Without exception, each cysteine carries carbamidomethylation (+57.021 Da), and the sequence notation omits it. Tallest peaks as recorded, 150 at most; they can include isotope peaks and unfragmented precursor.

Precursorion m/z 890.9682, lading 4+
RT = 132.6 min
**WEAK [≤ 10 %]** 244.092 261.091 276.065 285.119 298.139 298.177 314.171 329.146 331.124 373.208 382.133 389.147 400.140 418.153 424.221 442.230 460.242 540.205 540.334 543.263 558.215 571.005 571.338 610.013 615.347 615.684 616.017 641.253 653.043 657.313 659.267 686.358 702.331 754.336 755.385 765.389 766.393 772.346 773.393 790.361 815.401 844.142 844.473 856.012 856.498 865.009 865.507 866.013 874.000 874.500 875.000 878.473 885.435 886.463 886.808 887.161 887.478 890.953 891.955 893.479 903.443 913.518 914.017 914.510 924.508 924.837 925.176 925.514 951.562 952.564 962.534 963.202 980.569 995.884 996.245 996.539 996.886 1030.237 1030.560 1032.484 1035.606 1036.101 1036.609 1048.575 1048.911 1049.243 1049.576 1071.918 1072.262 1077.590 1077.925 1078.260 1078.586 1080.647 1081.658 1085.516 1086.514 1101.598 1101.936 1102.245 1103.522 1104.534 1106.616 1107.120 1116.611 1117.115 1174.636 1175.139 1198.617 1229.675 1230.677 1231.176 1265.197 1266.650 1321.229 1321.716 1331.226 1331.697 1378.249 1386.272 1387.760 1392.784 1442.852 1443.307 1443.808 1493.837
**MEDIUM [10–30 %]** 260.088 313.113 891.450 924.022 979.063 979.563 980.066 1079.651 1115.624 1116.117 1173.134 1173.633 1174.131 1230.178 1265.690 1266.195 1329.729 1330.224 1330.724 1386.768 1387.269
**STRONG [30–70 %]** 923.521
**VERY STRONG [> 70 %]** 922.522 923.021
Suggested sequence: DGSASGTTLLEALDCILPPTRPTDKPLRLPLQD (0.99)
Modifications: only the fixed ones
Share of listed intensity explained: 82%
Bond coverage: 17 of 32
Precursor neutral mass: 3559.844 Da
Residues the ladder does not order: D1-S3, G6-T7, T8-L9, P19-R21, P22-D24, P26-D33
Matched peaks: 244.09 is y2-H2O; 260.09 is b3; 261.09 is b3 isotope; 276.07 is DC internal; 313.11 is b4-H2O; 314.17 is LEA internal; 331.12 is b4; 373.21 is GTTL internal; 389.15 is LDC internal; 418.15 is b5; 442.23 is PTDK internal; 540.33 is y9++; 558.22 is b7-H2O; 615.35 is y16+++; 615.68 is y16+++ isotope; 616.02 is y16+++ 2nd isotope; 653.04 is y17+++; 659.27 is b8-H2O; 772.35 is b9-H2O; 790.36 is b9; 874.00 is y15++; 874.50 is y15++ isotope; 875.00 is y15++ 2nd isotope; 885.44 is b10-H2O; 886.46 is precursor-H2O++++; 886.81 is y23+++; 903.44 is b10; 913.52 is y16-H2O++; 914.02 is y16-NH3++; 922.52 is y16++; 923.02 is y16++ isotope; 923.52 is y16++ 2nd isotope; 924.02 is y16++ 3rd isotope; 924.51 is y24+++; 924.84 is y24+++ isotope; 925.18 is y24+++ 2nd isotope; 925.51 is y24+++ 3rd isotope; 951.56 is y8; 952.56 is y8 isotope; 979.06 is y17++; 979.56 is y17++ isotope; 980.07 is y17++ 2nd isotope; 980.57 is y17++ 3rd isotope; 995.88 is y26+++; 1032.48 is b11; 1035.61 is y18++; 1036.10 is y18++ isotope; 1036.61 is y18++ 2nd isotope; 1048.58 is y28+++; 1048.91 is y28+++ isotope; 1049.24 is y28+++ 2nd isotope; 1049.58 is y28+++ 3rd isotope; 1077.59 is y29+++; 1077.93 is y29+++ isotope; 1078.26 is y29+++ 2nd isotope; 1078.59 is y29+++ 3rd isotope; 1079.65 is y9; 1080.65 is y9 isotope; 1081.66 is y9 2nd isotope; 1085.52 is b12-H2O; 1086.51 is b12-H2O isotope; 1103.52 is b12; 1104.53 is b12 isotope; 1106.62 is y19-H2O++; 1107.12 is y19-NH3++; 1115.62 is y19++; 1116.12 is y19++ isotope; 1116.61 is y19++ 2nd isotope; 1117.12 is y19++ 3rd isotope; 1173.13 is y20++; 1173.63 is y20++ isotope; 1174.13 is y20++ 2nd isotope; 1174.64 is y20++ 3rd isotope; 1229.68 is y21++; 1230.18 is y21++ isotope; 1230.68 is y21++ 2nd isotope; 1231.18 is y21++ 3rd isotope; 1265.20 is y22++; 1265.69 is y22++ isotope; 1266.20 is y22++ 2nd isotope; 1329.73 is y23++; 1330.22 is y23++ isotope; 1330.72 is y23++ 2nd isotope; 1331.23 is y23++ 3rd isotope; 1386.27 is y24++; 1386.77 is y24++ isotope; 1387.27 is y24++ 2nd isotope; 1387.76 is y24++ 3rd isotope; 1392.78 is y12

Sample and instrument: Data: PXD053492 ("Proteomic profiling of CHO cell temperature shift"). Sample: Cricetulus griseus. Experimental condition: strain: CHO-K1 (monoclonal antibody producing); material: cells; medium: SFM-II; treatment: temperature shift to 31 °C. Digest: trypsin. The instrument was Orbitrap Eclipse, and the fragmentation method was HCD.